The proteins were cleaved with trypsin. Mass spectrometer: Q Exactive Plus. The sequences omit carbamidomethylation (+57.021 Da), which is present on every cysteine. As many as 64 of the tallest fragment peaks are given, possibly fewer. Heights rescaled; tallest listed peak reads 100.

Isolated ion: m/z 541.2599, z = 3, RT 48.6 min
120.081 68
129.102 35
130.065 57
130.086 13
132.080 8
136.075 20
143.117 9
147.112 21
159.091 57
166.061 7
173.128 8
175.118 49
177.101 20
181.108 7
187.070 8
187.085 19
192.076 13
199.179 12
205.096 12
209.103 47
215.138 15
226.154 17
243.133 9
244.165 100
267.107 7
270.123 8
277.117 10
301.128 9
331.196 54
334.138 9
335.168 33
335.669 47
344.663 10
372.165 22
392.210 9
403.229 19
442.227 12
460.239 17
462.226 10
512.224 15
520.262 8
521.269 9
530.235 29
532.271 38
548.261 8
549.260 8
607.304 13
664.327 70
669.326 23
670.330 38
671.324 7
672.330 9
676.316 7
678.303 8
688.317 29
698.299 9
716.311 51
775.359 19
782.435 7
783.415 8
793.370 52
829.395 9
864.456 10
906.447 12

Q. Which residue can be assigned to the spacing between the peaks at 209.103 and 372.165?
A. The gap equals 163.062 and corresponds to tyrosine (Y), which has a residue mass of 163.063.

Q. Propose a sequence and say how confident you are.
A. AHYTGWLEGFESPK
Confidence: 99%
Alternatives: nothing close

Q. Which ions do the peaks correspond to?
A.
147.112 → y1
244.165 → y2
331.196 → y3
460.239 → y4
607.304 → y5
664.327 → y6
793.370 → y7
906.447 → y8
209.103 → b2
372.165 → b3
530.235 → b5
716.311 → b6
829.395 → b7
129.102 → y1-H2O
130.086 → y1-NH3
226.154 → y2-H2O
442.227 → y4-H2O
775.359 → y7-H2O
512.224 → b5-H2O
698.299 → b6-H2O
181.108 → a2
688.317 → a6
177.101 → internal-GF-CO
187.070 → internal-EG
205.096 → internal-GF
215.138 → internal-LE-CO
243.133 → internal-LE
277.117 → internal-FE
301.128 → internal-HY
334.138 → internal-EGF
120.081 → imm(F)
136.075 → imm(Y)
159.091 → imm(W)

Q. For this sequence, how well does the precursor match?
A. Using the theoretical m/z of 541.2597, one obtains an error of +0.4 ppm.

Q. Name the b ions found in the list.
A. b2, b3, b5, b6 and b7.

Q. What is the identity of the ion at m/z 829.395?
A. Assignment for m/z 829.395: b7, i.e. the first 7 residues (AHYTGWL), charge 1+.

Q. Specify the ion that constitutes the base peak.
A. m/z 244.165, ion y2, the last 2 residues (PK), charge 1+.